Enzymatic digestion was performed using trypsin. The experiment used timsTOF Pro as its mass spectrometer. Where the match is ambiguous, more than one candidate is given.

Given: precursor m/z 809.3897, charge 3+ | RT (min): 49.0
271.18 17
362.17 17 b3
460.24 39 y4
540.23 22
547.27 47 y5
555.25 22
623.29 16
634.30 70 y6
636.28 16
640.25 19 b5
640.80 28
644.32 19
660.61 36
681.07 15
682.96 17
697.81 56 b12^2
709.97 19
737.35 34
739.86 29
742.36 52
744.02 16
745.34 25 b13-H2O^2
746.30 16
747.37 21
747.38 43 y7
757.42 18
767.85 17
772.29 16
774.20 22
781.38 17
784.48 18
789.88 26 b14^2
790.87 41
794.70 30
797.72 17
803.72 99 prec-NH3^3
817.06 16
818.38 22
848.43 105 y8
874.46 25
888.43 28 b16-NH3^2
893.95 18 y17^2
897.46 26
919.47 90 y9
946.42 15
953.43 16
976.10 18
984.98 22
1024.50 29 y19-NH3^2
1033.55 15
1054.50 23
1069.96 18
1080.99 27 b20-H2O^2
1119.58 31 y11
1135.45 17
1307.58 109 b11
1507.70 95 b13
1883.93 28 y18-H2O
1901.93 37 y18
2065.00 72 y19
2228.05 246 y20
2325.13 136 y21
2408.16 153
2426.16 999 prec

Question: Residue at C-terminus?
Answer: K = lysine.

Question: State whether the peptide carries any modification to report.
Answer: Nope.

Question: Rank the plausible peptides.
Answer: {"TPYYDSKDHTVSLATLSSPDTK": 0.99}

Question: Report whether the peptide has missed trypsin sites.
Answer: Missed cleavages: 1; C-terminal to K7.

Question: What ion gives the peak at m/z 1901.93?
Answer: At m/z 1901.93 the ion is y18, which denotes the last 18 residues (DSKDHTVSLATLSSPDTK), charge 1+.